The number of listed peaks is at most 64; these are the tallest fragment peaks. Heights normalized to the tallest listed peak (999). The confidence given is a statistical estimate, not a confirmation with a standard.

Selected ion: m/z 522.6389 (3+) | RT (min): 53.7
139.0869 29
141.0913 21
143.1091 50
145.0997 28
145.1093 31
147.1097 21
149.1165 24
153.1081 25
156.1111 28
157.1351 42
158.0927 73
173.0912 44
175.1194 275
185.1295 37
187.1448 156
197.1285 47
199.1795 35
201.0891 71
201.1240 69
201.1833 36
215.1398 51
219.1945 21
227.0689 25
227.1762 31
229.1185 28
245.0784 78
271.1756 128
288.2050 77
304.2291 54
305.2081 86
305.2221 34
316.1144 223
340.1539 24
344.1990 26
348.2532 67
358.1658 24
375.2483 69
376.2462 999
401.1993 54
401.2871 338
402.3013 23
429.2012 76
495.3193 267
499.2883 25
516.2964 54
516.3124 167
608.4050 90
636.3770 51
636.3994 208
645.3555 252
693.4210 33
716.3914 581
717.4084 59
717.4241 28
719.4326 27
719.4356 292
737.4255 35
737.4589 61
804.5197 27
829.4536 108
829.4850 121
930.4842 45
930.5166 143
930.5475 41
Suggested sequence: [+304.2054]-AFLTLAEDILR
Certainty: secure
Runners-up: none in contention
Cleavages seen: 9 of 10; Neutral mass: 1564.895 Da
Ion assignments: {"157.1351": "internal-LA-CO", "158.0927": "y1-NH3", "175.1194": "y1", "185.1295": "internal-LA", "187.1448": "internal-LT-CO", "197.1285": "internal-LT-H2O", "199.1795": "internal-IL-CO", "201.1240": "internal-DI-CO", "215.1398": "internal-LT", "227.1762": "internal-IL", "229.1185": "internal-DI", "245.0784": "internal-ED", "271.1756": "y2-NH3", "288.2050": "y2", "316.1144": "internal-AED", "348.2532": "a1", "376.2462": "b1", "401.2871": "y3", "495.3193": "a2", "499.2883": "y4-NH3", "516.3124": "y4", "608.4050": "a3", "636.3994": "b3", "645.3555": "y5", "716.3914": "y6", "719.4356": "b4-H2O", "737.4589": "b4", "829.4850": "y7", "930.5166": "y8"}

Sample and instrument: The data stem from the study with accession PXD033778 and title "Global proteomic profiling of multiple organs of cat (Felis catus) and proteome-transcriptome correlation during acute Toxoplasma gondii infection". Taxon: Felis catus. Sample conditions: time: 7 days post-infection. Peptides were generated by digestion with trypsin. Measurements were performed with TripleTOF 5600 as the instrument.